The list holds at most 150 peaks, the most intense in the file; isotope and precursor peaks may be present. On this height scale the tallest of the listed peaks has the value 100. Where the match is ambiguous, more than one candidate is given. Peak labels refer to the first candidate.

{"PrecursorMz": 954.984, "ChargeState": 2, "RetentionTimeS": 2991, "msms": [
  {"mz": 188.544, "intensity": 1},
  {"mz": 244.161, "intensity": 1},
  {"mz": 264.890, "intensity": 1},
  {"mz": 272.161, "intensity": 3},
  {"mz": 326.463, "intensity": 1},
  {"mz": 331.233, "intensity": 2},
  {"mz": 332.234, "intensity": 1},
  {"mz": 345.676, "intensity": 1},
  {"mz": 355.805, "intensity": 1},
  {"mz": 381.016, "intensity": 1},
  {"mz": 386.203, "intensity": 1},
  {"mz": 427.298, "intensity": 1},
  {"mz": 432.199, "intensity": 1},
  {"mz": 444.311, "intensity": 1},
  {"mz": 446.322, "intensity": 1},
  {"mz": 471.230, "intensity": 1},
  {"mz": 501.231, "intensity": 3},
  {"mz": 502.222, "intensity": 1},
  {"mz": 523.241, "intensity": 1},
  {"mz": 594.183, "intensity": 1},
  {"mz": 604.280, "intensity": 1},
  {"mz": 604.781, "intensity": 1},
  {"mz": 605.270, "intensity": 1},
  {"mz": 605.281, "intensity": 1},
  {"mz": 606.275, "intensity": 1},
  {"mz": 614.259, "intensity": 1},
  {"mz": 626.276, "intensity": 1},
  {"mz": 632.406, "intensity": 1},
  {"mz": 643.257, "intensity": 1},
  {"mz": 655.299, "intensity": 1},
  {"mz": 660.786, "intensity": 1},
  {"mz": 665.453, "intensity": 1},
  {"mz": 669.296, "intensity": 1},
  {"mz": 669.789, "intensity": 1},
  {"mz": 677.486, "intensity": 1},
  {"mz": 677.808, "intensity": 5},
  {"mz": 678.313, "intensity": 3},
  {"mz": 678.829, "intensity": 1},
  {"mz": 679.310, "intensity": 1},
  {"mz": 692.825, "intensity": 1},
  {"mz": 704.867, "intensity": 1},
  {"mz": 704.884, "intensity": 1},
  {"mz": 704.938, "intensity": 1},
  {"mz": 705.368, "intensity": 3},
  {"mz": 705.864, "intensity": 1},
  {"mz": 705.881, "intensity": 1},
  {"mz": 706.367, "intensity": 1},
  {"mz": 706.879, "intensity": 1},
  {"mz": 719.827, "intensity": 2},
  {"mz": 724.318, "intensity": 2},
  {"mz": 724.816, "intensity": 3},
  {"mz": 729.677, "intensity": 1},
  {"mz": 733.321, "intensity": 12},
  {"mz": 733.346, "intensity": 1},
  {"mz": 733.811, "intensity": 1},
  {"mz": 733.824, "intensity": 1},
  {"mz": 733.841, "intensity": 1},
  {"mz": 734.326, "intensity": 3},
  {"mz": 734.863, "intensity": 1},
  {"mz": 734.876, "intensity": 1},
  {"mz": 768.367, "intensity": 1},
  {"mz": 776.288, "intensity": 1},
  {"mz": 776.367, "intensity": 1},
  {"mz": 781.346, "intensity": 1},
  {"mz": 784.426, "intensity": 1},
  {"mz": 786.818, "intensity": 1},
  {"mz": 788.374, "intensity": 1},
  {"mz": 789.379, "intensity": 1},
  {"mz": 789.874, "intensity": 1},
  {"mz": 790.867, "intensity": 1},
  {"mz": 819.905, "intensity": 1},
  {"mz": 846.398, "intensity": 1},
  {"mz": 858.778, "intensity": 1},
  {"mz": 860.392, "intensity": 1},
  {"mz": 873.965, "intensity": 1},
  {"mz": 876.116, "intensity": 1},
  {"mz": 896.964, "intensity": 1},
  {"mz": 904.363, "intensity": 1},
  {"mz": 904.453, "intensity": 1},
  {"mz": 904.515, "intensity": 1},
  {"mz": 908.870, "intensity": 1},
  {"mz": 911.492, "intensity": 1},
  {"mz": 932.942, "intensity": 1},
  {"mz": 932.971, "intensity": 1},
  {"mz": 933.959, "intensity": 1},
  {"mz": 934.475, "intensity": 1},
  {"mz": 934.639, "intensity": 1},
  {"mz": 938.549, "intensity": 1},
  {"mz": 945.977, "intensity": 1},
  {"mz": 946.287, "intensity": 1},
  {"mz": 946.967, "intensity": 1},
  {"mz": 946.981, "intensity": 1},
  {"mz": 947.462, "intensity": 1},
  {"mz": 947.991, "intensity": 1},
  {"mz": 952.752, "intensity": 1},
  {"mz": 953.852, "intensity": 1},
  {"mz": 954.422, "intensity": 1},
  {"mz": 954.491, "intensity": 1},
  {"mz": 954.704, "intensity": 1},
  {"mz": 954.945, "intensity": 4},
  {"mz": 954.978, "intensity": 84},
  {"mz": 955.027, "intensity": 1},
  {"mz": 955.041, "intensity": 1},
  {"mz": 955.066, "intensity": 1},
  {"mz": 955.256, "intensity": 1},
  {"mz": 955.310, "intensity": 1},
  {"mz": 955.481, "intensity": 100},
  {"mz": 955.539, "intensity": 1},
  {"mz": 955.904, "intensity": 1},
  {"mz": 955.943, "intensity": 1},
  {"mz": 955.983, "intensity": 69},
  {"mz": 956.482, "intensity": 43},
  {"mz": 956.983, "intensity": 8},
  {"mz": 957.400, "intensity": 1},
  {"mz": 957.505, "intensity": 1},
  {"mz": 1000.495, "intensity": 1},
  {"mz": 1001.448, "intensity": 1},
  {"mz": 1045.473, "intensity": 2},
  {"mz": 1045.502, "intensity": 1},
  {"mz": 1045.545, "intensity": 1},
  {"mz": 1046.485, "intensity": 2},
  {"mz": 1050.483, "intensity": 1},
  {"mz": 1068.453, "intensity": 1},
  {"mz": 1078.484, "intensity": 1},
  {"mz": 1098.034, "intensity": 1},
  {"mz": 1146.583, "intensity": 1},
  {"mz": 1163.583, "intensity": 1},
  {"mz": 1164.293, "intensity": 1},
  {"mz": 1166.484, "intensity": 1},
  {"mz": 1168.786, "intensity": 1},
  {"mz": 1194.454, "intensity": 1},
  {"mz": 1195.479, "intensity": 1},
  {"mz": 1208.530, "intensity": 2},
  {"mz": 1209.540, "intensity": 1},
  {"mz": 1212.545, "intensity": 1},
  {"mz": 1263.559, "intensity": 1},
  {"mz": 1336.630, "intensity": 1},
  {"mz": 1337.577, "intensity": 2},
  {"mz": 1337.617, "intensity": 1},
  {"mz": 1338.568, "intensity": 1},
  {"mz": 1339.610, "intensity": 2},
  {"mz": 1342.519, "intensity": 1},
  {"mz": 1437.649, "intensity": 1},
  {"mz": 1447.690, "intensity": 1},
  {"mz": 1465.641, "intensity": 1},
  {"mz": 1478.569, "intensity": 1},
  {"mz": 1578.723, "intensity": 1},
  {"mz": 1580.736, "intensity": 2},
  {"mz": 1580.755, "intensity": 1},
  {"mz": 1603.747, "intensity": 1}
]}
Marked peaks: 331.233 (y3), 444.311 (y4), 704.867 (y11^2), 272.161 (b2), 386.203 (b3), 501.231 (b4), 788.374 (b6), 1045.473 (b8), 523.241 (b8^2), 1208.530 (b9), 1337.577 (b10), 669.296 (b10^2), 1465.641 (b11), 733.321 (b11^2), 1578.723 (b12), 846.398 (b13^2), 427.298 (y4-NH3), 614.259 (b5-H2O), 660.786 (b10-NH3^2), 724.318 (b11-H2O^2), 724.816 (b11-NH3^2), 781.346 (b12-NH3^2), 244.161 (a2), 1437.649 (a11), 945.977 (p-H2O^2), 954.978 (p^2), 332.234 (y3 iso1), 733.824 (b11^2 iso1), 1046.485 (b8 iso1), 1209.540 (b9 iso1)
Suggested sequence: [+57.0215]-TLNDMRQEYEQLIAK (0.55)
Neutral mass: 1907.953 Da

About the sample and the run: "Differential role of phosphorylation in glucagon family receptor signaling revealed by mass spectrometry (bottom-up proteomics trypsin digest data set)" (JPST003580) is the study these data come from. In terms of species, the sample is from Homo sapiens. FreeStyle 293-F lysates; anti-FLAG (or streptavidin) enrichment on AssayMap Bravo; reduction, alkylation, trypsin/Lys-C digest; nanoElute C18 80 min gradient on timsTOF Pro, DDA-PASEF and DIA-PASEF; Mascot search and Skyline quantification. Conditions of this sample: strain: FreeStyle 293-F; material: cells; treatment: vehicle (DMSO); time: 10 min. The peptides result from digestion with trypsin.